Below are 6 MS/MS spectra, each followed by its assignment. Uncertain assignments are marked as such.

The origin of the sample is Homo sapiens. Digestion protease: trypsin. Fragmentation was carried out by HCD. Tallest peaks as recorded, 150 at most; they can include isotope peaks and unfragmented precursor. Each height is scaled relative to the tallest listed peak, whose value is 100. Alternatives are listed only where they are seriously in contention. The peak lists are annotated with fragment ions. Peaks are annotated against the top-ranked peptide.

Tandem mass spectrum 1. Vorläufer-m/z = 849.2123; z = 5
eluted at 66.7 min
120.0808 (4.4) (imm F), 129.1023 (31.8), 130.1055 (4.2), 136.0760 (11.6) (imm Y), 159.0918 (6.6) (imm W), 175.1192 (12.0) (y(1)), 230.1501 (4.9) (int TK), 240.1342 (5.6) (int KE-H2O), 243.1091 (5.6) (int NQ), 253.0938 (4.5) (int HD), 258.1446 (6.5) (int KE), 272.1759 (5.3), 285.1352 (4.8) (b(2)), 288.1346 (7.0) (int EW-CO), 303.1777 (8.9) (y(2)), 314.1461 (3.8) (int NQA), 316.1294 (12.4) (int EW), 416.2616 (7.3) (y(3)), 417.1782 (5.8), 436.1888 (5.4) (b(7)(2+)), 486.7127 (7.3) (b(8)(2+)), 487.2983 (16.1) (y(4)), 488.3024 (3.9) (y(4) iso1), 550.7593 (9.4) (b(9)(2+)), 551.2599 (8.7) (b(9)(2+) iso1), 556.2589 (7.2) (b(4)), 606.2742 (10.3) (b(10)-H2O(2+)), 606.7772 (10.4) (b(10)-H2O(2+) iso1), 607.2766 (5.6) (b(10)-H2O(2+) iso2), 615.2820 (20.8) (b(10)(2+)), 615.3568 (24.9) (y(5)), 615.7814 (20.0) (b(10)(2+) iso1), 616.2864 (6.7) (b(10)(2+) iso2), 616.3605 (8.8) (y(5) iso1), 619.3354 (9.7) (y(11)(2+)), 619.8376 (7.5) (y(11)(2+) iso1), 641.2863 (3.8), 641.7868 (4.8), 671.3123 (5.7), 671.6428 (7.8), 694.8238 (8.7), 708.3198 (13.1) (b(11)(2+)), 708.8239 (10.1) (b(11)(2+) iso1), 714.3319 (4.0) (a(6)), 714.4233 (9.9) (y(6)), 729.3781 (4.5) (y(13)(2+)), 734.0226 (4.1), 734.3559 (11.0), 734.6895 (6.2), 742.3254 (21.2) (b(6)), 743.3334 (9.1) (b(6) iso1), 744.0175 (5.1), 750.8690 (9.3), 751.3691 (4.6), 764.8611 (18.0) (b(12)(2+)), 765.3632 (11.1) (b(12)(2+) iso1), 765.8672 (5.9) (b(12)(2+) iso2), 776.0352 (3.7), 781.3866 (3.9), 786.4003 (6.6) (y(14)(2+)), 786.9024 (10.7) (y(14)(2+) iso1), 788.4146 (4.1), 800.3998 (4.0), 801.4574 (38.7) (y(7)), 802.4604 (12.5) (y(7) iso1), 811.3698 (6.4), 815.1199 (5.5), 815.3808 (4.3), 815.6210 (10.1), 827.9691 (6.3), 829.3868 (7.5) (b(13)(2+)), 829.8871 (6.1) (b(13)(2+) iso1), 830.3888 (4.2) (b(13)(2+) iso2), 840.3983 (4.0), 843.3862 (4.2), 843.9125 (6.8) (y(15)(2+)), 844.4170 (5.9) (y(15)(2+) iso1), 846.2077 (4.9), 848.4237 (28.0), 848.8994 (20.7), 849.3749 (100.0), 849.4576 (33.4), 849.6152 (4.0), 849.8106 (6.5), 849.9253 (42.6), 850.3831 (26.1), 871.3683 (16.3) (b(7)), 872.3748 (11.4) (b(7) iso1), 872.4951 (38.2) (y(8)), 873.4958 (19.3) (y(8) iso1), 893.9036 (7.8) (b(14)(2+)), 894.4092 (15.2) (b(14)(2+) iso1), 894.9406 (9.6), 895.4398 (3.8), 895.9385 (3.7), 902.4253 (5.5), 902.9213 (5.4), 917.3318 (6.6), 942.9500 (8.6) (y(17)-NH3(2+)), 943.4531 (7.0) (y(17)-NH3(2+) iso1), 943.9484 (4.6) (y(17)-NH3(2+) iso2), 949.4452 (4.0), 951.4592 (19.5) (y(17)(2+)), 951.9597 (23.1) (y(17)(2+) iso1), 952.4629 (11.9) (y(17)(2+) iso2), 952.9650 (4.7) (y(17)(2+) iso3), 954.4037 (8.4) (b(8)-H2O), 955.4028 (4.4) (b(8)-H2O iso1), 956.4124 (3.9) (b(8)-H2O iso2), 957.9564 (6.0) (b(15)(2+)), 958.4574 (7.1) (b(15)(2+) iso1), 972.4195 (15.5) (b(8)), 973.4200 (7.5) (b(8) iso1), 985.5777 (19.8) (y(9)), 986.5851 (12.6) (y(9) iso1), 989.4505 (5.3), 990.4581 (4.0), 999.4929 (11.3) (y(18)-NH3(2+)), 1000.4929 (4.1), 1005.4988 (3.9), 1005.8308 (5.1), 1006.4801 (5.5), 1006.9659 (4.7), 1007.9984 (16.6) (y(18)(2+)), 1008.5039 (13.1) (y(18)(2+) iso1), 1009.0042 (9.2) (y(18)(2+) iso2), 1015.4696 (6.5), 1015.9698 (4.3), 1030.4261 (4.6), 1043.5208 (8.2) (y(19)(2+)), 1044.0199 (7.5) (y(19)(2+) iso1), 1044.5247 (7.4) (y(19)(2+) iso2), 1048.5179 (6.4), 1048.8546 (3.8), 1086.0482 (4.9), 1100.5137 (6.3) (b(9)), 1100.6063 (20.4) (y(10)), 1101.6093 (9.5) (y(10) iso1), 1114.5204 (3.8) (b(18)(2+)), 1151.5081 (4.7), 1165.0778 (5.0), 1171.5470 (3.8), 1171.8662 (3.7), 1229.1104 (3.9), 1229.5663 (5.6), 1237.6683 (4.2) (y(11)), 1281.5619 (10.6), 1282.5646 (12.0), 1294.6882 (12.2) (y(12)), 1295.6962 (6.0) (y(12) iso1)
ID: FHRDADETKEWIEEKNQALNTDNYGHDLASVQALQR (confidence 0.99)

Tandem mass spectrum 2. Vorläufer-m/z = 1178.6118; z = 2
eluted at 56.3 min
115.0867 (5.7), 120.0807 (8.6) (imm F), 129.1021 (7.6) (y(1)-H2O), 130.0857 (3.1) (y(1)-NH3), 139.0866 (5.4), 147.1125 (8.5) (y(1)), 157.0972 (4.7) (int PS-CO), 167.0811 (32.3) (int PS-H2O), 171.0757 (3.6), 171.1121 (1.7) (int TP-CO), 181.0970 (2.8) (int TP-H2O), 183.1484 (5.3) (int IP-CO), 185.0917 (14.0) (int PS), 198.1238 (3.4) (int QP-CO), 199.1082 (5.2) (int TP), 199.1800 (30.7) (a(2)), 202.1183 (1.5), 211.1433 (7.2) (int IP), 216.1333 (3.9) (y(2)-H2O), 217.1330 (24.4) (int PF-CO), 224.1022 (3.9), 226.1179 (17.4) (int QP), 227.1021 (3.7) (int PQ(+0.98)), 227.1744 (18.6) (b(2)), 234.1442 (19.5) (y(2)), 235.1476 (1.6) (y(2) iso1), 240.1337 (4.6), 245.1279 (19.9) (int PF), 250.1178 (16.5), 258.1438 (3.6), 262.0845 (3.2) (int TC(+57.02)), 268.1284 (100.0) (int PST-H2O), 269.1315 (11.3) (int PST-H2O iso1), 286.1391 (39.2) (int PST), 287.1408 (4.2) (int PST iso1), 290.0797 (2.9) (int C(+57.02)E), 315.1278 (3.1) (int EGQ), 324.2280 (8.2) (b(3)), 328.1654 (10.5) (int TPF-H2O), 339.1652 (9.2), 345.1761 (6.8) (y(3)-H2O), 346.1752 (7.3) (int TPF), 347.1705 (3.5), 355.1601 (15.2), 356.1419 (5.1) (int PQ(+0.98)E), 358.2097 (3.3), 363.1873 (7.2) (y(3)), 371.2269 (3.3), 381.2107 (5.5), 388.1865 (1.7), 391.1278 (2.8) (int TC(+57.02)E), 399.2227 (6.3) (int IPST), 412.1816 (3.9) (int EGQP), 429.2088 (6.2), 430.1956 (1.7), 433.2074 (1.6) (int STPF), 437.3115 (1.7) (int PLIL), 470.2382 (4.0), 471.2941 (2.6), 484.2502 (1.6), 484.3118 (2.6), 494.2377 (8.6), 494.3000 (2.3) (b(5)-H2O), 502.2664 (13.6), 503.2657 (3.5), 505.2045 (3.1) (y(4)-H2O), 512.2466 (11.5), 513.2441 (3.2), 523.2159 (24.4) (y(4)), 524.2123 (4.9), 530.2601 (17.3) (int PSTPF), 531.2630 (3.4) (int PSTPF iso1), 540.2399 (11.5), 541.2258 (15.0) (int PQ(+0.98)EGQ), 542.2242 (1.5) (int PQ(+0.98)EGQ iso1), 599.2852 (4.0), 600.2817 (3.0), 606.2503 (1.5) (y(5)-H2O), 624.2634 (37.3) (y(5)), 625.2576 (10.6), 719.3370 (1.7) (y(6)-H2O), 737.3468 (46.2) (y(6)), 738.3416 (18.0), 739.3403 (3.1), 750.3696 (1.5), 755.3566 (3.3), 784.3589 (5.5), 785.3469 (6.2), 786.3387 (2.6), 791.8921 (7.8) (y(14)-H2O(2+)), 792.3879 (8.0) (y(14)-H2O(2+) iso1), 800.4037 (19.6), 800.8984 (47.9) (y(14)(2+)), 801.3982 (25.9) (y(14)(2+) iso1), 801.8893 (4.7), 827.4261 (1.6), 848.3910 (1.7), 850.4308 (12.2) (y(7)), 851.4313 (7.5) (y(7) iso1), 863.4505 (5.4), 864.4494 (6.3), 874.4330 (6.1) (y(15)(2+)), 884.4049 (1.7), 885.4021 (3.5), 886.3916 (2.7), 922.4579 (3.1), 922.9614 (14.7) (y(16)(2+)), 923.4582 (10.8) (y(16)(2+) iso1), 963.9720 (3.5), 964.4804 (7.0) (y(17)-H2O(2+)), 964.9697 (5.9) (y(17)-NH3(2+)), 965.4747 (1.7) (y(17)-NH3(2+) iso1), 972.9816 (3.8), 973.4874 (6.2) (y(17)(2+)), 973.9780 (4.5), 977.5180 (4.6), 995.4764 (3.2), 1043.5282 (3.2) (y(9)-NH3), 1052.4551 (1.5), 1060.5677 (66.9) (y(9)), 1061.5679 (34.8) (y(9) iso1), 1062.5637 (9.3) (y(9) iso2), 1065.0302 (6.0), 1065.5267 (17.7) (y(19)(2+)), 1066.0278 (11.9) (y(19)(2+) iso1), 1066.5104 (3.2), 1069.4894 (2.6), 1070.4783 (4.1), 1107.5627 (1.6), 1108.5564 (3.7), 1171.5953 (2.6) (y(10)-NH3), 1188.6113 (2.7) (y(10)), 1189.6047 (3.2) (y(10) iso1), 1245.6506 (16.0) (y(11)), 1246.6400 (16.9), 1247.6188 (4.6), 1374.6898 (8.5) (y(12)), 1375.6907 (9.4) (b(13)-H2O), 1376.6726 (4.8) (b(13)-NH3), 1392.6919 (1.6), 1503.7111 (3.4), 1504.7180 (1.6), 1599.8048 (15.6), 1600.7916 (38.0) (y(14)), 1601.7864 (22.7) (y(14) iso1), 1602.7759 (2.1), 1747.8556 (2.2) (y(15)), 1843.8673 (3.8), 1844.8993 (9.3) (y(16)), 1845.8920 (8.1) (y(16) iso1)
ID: IIPSTPFPQ(+0.98)EGQPLILTC(+57.02)ESK (confidence 0.55); IIPSTPFPQEGQ(+0.98)PLILTC(+57.02)ESK (confidence 0.40)

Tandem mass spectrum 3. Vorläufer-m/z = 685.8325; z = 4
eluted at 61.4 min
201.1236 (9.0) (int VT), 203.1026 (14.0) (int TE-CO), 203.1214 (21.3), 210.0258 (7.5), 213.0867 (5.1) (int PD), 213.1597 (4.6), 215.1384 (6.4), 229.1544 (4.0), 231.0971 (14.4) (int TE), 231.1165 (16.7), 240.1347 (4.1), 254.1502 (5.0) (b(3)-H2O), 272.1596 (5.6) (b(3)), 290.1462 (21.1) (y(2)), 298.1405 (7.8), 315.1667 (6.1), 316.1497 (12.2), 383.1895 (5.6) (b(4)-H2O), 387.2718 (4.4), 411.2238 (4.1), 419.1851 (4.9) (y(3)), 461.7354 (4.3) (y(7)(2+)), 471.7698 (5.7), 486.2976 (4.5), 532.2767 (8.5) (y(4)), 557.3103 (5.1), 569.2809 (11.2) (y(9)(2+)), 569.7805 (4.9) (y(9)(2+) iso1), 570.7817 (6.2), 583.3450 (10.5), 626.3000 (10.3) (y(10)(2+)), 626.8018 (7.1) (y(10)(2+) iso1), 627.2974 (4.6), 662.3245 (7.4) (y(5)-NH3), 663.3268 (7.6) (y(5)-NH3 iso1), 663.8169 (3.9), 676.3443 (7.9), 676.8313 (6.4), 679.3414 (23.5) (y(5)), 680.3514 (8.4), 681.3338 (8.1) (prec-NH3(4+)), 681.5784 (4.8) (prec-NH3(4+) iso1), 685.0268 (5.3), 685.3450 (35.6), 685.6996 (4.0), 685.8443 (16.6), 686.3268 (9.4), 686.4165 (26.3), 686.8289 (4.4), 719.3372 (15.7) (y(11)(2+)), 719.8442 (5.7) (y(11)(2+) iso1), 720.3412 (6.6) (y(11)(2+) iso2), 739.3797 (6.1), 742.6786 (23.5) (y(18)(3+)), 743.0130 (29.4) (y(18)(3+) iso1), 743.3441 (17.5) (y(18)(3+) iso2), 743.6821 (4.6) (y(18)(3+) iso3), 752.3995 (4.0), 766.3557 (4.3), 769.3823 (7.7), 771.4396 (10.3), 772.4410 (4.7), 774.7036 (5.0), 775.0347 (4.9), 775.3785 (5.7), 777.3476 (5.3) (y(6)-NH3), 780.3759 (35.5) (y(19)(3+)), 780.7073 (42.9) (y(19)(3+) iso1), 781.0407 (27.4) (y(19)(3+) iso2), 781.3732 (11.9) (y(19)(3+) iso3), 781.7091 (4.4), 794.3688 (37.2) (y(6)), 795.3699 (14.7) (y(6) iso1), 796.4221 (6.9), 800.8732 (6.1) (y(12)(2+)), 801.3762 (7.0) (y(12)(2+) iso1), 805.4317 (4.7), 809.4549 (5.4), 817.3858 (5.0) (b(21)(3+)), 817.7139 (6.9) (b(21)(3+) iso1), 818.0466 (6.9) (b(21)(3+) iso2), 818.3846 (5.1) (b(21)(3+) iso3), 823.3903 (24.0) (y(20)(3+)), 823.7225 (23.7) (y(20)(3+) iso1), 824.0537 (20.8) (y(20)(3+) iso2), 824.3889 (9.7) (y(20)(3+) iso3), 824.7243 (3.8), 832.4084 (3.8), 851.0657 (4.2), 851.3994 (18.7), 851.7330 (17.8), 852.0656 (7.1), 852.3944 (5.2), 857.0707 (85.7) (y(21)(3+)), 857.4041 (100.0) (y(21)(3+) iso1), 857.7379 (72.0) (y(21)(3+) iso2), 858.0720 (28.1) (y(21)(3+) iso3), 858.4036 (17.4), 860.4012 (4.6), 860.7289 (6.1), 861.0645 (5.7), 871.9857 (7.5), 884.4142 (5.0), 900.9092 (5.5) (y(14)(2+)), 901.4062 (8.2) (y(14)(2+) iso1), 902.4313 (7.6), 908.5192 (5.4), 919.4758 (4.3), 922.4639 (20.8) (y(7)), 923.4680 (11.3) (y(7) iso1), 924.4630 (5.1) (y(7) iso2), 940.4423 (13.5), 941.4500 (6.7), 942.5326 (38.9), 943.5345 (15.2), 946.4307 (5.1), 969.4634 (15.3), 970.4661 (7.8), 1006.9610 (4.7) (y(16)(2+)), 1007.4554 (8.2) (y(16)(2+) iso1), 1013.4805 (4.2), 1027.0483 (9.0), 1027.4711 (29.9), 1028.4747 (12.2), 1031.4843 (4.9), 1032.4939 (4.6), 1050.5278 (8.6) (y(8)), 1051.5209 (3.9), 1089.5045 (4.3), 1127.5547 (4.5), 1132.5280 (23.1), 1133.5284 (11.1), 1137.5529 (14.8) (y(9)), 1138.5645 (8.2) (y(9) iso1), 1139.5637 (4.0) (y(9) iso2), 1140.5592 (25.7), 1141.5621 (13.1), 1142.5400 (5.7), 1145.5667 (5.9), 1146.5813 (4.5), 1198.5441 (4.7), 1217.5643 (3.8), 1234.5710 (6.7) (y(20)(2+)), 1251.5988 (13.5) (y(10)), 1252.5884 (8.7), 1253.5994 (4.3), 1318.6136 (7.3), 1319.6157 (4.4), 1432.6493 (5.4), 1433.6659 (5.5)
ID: AVTELGRPDAEYWNSQKDFLEDR picked at isotope +1 (confidence 0.90)

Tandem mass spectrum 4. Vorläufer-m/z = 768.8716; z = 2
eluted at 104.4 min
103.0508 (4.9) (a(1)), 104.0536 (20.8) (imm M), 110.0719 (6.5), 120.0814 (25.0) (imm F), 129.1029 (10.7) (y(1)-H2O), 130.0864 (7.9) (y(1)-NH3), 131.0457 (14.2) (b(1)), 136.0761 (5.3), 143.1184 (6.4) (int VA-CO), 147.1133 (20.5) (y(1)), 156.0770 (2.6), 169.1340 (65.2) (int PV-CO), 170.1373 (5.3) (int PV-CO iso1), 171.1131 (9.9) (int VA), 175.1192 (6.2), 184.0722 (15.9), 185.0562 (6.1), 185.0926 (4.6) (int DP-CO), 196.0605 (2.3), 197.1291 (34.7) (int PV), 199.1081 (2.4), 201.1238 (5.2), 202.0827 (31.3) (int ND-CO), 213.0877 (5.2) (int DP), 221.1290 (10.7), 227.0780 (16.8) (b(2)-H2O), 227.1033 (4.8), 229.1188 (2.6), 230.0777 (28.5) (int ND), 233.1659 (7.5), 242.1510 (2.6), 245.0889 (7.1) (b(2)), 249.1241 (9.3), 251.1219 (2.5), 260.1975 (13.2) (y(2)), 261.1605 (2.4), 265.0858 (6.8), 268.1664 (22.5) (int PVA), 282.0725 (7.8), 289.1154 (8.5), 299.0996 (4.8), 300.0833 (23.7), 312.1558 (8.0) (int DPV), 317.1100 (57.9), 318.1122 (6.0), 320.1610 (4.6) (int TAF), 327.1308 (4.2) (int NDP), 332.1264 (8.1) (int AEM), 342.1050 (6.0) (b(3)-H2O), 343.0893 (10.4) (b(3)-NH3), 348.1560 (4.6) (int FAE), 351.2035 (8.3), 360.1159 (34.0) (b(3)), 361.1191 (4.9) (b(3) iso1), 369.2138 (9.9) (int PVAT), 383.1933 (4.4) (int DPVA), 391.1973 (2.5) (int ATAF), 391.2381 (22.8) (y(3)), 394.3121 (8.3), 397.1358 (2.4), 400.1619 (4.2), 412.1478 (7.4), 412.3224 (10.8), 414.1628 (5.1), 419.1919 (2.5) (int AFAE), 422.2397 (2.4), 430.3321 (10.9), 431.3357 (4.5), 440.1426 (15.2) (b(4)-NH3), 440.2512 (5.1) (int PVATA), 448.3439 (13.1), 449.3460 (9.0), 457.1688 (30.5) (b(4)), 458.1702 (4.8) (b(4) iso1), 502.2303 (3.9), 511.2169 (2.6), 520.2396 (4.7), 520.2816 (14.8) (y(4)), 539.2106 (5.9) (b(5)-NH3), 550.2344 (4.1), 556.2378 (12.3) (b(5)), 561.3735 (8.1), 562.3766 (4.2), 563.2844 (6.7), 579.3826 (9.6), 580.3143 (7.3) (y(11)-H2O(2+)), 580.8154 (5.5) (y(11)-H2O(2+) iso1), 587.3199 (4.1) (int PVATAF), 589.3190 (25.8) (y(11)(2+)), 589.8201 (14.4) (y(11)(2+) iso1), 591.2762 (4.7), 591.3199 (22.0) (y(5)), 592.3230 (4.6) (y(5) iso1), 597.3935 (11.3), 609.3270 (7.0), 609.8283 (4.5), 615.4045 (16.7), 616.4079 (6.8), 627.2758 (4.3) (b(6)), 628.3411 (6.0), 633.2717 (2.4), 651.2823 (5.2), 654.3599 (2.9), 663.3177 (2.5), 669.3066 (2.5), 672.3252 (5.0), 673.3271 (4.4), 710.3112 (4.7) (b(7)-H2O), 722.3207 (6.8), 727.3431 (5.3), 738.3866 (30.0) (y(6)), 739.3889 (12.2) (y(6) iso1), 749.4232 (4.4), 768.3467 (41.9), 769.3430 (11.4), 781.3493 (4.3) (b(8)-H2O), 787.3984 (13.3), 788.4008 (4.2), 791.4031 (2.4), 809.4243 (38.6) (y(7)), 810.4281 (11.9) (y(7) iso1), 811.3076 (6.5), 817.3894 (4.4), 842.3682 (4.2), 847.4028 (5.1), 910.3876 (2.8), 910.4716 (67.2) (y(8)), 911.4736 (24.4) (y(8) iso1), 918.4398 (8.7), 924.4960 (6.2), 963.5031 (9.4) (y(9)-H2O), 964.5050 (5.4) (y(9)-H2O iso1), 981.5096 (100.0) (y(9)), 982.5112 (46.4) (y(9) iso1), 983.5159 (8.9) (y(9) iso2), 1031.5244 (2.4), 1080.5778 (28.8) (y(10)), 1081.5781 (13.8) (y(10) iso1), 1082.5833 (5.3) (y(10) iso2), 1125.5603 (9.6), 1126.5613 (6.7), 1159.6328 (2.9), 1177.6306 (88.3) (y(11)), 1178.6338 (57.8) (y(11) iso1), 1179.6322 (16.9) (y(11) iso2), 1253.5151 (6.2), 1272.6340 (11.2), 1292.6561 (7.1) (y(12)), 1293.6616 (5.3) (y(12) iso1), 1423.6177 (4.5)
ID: (+43.01)-SNDPVATAFAEMLK (confidence 0.99)

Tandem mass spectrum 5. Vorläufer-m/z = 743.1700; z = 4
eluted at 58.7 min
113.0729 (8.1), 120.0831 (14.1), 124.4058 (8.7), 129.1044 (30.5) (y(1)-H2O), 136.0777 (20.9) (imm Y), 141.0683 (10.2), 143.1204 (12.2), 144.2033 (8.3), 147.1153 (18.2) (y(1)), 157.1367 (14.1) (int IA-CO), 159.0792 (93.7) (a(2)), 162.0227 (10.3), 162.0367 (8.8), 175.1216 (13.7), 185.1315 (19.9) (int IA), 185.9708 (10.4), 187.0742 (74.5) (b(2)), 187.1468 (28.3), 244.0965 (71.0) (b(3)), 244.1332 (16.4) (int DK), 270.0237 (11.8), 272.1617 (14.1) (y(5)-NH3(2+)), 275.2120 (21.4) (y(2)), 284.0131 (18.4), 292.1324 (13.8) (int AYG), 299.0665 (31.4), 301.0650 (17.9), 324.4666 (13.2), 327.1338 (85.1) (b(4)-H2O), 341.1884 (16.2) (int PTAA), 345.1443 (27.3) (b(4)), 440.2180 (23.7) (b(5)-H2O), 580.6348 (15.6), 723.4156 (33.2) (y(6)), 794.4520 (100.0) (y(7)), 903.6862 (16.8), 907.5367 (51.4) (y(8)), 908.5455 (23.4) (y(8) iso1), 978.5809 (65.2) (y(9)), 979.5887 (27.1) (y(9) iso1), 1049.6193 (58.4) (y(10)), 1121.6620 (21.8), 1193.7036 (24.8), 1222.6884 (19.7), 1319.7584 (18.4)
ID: DAGTIAGLNVLRIIN(+0.98)EPTAAAIAYGLDKK (confidence 0.50); DAGTIAGLN(+0.98)VLRIINEPTAAAIAYGLDKK (confidence 0.35); another sequence or form (confidence 0.15)

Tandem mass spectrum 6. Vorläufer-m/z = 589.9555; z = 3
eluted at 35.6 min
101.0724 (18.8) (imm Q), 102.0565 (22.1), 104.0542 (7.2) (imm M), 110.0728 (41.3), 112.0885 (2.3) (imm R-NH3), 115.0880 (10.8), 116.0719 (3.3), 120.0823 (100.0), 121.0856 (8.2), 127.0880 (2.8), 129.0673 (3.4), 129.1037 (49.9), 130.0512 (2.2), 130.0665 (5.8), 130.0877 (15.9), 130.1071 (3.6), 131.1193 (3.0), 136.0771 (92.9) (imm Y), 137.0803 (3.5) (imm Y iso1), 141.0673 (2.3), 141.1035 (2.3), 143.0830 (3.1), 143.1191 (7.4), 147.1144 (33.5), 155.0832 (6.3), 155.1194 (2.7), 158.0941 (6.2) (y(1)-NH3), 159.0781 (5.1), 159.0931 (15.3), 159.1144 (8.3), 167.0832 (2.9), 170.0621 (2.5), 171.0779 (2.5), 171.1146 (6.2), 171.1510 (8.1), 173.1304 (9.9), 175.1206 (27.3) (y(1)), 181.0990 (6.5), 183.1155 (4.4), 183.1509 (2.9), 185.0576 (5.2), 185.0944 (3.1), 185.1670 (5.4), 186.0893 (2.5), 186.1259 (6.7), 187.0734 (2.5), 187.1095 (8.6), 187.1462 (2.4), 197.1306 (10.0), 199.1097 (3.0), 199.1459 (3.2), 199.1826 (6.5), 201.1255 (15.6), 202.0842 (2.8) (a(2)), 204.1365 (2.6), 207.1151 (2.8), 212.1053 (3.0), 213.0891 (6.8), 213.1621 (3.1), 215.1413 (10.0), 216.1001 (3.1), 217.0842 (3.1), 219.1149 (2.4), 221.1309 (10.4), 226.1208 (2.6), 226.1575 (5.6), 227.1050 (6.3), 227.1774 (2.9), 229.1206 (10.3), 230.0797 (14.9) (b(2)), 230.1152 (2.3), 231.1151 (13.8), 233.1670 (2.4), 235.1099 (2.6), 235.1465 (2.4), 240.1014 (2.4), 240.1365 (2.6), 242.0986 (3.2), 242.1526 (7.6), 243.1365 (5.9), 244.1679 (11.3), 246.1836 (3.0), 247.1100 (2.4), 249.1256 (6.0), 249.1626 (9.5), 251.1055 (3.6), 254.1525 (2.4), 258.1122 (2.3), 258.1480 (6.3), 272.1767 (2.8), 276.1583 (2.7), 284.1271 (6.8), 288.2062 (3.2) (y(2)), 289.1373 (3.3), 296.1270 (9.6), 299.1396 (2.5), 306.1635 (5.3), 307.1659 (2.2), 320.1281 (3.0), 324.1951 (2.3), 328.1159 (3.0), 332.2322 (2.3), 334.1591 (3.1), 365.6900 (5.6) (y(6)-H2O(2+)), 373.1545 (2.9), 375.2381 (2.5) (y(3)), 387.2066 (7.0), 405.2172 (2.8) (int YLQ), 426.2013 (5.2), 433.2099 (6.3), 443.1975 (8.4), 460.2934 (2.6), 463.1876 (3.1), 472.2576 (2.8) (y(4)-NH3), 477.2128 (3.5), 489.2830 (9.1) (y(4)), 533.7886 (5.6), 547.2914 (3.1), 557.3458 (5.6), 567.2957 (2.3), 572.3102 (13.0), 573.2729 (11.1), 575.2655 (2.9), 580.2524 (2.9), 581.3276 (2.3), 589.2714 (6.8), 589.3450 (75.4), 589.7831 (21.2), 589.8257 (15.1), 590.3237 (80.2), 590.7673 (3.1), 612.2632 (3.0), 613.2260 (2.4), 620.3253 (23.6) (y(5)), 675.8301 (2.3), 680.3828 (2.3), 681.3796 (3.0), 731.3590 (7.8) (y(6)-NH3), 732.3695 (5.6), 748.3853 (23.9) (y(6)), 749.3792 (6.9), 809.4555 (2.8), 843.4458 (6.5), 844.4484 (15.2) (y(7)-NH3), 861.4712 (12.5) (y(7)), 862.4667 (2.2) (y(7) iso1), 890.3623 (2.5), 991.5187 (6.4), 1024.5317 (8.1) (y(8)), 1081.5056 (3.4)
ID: DNAKN(+0.98)SLYLQMNSLR (confidence 0.70); DNAKNSLYLQMNSLR picked at isotope +1 (confidence 0.20); another sequence or form (confidence 0.10)